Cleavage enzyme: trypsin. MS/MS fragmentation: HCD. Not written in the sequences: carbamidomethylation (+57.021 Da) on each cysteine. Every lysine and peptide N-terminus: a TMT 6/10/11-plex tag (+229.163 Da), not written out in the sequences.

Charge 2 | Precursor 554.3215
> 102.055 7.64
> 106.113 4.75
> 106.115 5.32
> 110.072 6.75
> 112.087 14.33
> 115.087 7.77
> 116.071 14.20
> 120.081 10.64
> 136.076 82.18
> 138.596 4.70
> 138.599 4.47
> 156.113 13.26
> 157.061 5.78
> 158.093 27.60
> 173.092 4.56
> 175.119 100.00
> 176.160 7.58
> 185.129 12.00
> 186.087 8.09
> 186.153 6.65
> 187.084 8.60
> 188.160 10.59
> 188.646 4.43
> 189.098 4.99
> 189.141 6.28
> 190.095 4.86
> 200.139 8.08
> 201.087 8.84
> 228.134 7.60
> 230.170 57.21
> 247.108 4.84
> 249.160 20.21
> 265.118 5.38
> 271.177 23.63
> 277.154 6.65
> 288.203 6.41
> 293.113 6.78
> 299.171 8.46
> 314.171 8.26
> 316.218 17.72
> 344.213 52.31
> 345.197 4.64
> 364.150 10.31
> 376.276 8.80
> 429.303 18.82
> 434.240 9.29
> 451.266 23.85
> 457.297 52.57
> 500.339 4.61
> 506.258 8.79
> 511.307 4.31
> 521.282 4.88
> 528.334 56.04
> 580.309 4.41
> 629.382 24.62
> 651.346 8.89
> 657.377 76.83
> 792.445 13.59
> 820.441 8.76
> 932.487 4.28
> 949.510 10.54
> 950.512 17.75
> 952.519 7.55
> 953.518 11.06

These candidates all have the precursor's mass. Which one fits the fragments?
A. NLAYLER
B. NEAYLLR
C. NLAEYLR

Best fit: C
b and y ions matched in the spectrum: 6 for A, 4 for B and 10 for C.

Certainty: 0.99
Explained peaks:
175.119 y_1
136.076 immonium Y
657.377 b_4
230.170 tag ion
528.334 b_3
457.297 b_2
344.213 b_1
158.093 y_1-NH3
629.382 a_4
451.266 y_3
271.177 y_2-NH3
249.160 internal-YL-CO
429.303 a_2
316.218 a_1
112.087 immonium R-NH3
792.445 a_5
185.129 internal-LA
364.150 internal-AEY
434.240 y_3-NH3
651.346 y_5
201.087 internal-AE
820.441 b_5
314.171 internal-LAE
102.055 immonium E
293.113 internal-EY
277.154 internal-YL
288.203 y_2
265.118 internal-EY-CO
500.339 a_3
173.092 internal-AE-CO
580.309 y_4
511.307 b_3-NH3